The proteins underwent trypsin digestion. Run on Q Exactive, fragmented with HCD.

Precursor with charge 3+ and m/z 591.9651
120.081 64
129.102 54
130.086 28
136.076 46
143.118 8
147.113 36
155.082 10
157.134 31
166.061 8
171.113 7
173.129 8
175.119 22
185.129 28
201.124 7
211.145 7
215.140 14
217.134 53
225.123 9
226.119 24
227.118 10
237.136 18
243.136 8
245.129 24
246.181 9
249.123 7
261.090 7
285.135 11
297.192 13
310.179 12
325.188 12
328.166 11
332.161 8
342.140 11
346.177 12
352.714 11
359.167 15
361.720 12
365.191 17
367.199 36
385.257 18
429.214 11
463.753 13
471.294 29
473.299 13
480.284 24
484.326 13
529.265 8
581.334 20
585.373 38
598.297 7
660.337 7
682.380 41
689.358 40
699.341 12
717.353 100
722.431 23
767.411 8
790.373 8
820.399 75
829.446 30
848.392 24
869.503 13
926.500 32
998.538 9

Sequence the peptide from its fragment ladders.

Precursor m/z 591.9651 at 3+ works out to 1772.873 Da neutral mass.

From a start of water plus a proton (19.018), the y ions read from the C-terminal end:
y1 147.113: +128.095 = K
y2 310.179: +163.066 = Y
y3 367.199: +57.020 = G
y4 480.284: +113.085 = L/I
y5 581.334: +101.050 = T
y6 682.380: +101.046 = T
y7 829.446: +147.066 = F
y8 926.500: +97.054 = P
Last y ion to MH+: 847.38 = an open gap

Reading the b ions from the N-terminus, with a proton (1.007) as the start:
b(n) 359.167: +358.160 = an open gap
b(n) 660.337: +301.170 = an open gap
b(n) 717.353: +57.016 = G
b(n) 848.392: +131.039 = M

Reading, N- to C-terminus: <358.160><301.170>GMPFTTLGYK (unresolved stretches are given as masses). L is written for L/I.

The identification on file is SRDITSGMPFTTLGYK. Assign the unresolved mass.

SRD accounts for the 358.160 gap (calc. 358.160).
ITS accounts for the 301.170 gap (calc. 301.164).
Its calculated mass is 1772.877 Da, and the precursor gives 1772.873.

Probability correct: 99%
Labelled peaks: imm. F at 120.08, y1-18 at 129.10, y1-17 at 130.09, imm. Y at 136.08, int(LG-28) at 143.12, y1 at 147.11, int(LG) at 171.11, int(IT) at 215.14, int(PF-28) at 217.13, b2-17 at 227.12, int(PF) at 245.13, int(FT) at 249.12, y2 at 310.18, int(PFT-18) at 328.17, b3-17 at 342.14, int(PFT) at 346.18, b3 at 359.17, y3 at 367.20, y8^2+ at 463.75, y4 at 480.28, y5 at 581.33, b6 at 660.34, y6 at 682.38, a7 at 689.36, b7-18 at 699.34, b7 at 717.35, a8 at 820.40, y7 at 829.45, b8 at 848.39, y8 at 926.50